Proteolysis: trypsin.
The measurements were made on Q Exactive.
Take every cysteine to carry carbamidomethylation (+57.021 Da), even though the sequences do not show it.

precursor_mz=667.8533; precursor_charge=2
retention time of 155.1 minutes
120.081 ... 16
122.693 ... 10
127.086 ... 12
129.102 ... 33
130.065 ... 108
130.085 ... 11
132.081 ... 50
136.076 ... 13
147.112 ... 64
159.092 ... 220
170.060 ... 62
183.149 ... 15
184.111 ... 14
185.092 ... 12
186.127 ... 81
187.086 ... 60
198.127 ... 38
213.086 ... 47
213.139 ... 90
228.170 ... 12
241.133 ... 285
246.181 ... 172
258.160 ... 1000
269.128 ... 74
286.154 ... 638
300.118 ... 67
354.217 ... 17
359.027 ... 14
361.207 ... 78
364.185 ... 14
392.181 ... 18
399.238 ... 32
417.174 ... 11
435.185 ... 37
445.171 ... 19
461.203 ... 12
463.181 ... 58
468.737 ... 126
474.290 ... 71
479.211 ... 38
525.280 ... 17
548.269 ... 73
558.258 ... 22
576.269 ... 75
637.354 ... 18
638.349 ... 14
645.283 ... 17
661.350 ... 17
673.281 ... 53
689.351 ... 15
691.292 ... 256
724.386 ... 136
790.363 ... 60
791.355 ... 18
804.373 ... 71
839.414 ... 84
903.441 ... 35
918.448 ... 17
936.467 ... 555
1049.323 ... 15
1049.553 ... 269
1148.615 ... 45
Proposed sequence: WVLPDSYLDVK
Confidence: good
Other contenders: WVLPDSYIDVK - speculative
Leucine and isoleucine cannot be told apart here.
Molecular formula: C64H95N13O18; Theoretical neutral mass: 1333.6918 Da; Error: +0.2 ppm; Intensity explained: 75%; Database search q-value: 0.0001; Measured neutral mass: 1333.692 Da; Order taken from the database: none
Explained peaks (top candidate):
120.081 ... 16 (?)
122.693 ... 10 (?)
127.086 ... 12 (?)
129.102 ... 33 (y1-H2O)
130.065 ... 108 (?)
130.085 ... 11 (y1-NH3)
132.081 ... 50 (?)
136.076 ... 13 (imm Y)
147.112 ... 64 (y1)
159.092 ... 220 (imm W)
170.060 ... 62 (?)
183.149 ... 15 (?)
184.111 ... 14 (?)
185.092 ... 12 (internal PD-CO)
186.127 ... 81 (?)
187.086 ... 60 (?)
198.127 ... 38 (?)
213.086 ... 47 (internal PD)
213.139 ... 90 (?)
228.170 ... 12 (y2-H2O)
241.133 ... 285 (?)
246.181 ... 172 (y2)
258.160 ... 1000 (a2)
269.128 ... 74 (?)
286.154 ... 638 (b2)
300.118 ... 67 (internal PDS)
354.217 ... 17 (?)
359.027 ... 14 (?)
361.207 ... 78 (y3)
364.185 ... 14 (internal SYL)
392.181 ... 18 (internal YLD)
399.238 ... 32 (b3)
417.174 ... 11 (?)
435.185 ... 37 (?)
445.171 ... 19 (?)
461.203 ... 12 (?)
463.181 ... 58 (internal PDSY)
468.737 ... 126 (y8²⁺)
474.290 ... 71 (y4)
479.211 ... 38 (internal DSYL)
525.280 ... 17 (y9²⁺)
548.269 ... 73 (?)
558.258 ... 22 (?)
576.269 ... 75 (internal PDSYL)
637.354 ... 18 (y5)
638.349 ... 14 (?)
645.283 ... 17 (?)
661.350 ... 17 (?)
673.281 ... 53 (?)
689.351 ... 15 (?)
691.292 ... 256 (internal PDSYLD)
724.386 ... 136 (y6)
790.363 ... 60 (?)
791.355 ... 18 (?)
804.373 ... 71 (?)
839.414 ... 84 (y7)
903.441 ... 35 (?)
918.448 ... 17 (y8-H2O)
936.467 ... 555 (y8)
1049.323 ... 15 (?)
1049.553 ... 269 (y9)
1148.615 ... 45 (y10)